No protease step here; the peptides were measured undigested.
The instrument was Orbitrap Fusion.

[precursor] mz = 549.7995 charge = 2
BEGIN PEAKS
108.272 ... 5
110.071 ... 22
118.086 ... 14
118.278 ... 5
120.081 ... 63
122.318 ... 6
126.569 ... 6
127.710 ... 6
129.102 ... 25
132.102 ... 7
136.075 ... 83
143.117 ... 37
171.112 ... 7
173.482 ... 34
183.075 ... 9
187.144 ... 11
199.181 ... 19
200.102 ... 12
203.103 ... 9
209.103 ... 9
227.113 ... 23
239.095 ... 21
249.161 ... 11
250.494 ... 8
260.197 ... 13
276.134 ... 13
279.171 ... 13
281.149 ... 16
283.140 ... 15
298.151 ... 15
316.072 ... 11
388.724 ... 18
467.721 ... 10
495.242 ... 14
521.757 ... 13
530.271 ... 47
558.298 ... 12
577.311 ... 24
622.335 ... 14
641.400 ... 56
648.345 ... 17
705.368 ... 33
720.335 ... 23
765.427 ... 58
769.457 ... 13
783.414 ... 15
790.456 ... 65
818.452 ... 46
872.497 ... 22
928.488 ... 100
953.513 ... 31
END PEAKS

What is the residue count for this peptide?
The peptide is 9 residues long.

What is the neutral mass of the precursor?
Subtract 1.00728 from the m/z and multiply the result by 2: 1097.584 Da.

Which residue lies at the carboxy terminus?
Residue: valine (V).

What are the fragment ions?
118.086 y1+; 136.075 imm. Y; 143.117 a2+; 171.112 b2+; 281.149 y2+; 577.311 b5+; 705.368 b6+; 765.427 y6+; 790.456 a7+; 818.452 b7+; 928.488 y7+

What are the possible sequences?
GLYSRQLYV
Assignment confidence: near certain, 99%

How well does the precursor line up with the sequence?
Expected m/z 549.8007; deviation -2.3 ppm.

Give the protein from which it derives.
Ubiquitin-like modifier-activating enzyme 1 (UBA1, P22314), residues 53 to 61.

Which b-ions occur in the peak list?
b2, b5, b6 and b7.